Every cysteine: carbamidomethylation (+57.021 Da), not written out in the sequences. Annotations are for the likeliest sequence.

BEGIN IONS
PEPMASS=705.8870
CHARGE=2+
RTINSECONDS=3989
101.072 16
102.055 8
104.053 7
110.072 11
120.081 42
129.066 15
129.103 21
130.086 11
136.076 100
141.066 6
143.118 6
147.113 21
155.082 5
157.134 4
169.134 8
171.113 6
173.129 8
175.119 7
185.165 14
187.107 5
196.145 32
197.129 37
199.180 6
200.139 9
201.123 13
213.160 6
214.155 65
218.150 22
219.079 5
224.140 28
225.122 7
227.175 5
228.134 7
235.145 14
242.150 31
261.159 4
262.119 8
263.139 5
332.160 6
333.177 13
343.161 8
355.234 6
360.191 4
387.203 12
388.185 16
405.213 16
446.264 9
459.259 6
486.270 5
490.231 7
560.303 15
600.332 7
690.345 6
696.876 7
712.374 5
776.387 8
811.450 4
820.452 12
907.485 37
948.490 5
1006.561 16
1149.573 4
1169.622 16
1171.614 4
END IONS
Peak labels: y1 at 147.11, y2 at 218.15, y3 at 333.18, y4 at 446.26, y5 at 560.30, y7 at 820.45, y8 at 907.49, y9 at 1006.56, y10 at 1169.62, b2 at 242.15, b3 at 405.21, y1-H2O at 129.10, y1-NH3 at 130.09, y2-H2O at 200.14, y2-NH3 at 201.12, y6-NH3 at 690.35, b2-H2O at 224.14, b2-NH3 at 225.12, b3-H2O at 387.20, b3-NH3 at 388.19, b4-H2O at 486.27, b8-NH3 at 948.49, a1 at 101.07, a2 at 214.16, prec-H2O++ at 696.88, internal VS at 187.11, internal NL at 228.13, internal YV-CO at 235.15, internal LF at 261.16, internal FN at 262.12, internal YV at 263.14, internal NLD at 343.16, internal FNLD at 490.23, Imm-F at 120.08, Imm-Y at 136.08
What it could be:
1) QLYVSLFNLDAK, very high
Mods: none
Formula: C66H103N15O19
Mass error: +2.8 ppm
Explained intensity: 71%
Cleavages seen: 9 of 11
Order not fixed by the main ion series: Q1-L2, L6-F7

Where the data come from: Digestion: trypsin. Fragmentation = HCD.